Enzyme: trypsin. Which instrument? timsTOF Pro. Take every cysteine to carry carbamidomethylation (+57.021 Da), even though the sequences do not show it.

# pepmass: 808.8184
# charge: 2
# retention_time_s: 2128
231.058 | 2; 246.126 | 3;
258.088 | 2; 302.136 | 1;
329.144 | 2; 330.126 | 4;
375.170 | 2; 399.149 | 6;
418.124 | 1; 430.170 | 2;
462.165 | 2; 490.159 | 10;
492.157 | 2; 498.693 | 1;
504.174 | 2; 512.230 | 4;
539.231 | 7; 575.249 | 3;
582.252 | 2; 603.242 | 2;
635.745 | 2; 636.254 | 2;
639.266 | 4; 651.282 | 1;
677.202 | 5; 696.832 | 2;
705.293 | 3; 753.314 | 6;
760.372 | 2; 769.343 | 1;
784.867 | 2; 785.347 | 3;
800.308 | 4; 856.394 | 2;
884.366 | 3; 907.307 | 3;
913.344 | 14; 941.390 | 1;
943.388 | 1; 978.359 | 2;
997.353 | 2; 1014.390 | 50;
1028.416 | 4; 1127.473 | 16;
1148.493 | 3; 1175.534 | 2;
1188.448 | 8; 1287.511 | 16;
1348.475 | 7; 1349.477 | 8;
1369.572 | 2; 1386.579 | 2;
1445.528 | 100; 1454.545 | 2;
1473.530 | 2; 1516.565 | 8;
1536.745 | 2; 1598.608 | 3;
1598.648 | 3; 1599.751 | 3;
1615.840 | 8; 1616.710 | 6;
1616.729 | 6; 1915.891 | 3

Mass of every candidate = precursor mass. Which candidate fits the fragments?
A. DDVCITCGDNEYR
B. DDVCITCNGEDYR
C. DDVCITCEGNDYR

B
b and y ions with a match: 10 for A, 13 for B and 10 for C.

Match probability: 0.99
Peaks accounted for: 231.058 (b2), 302.136 (a3), 330.126 (b3), 375.170 (CIT internal), 462.165 (a4), 490.159 (b4), 498.693 (y8-18(2+)), 575.249 (a5), 582.252 (y4), 603.242 (b5), 635.745 (y10-17(2+)), 639.266 (y5), 753.314 (y6), 800.308 (precursor-17(2+)), 913.344 (y7), 978.359 (b8), 997.353 (y8-17), 1014.390 (y8), 1127.473 (y9), 1287.511 (y10), 1369.572 (y11-17), 1386.579 (y11)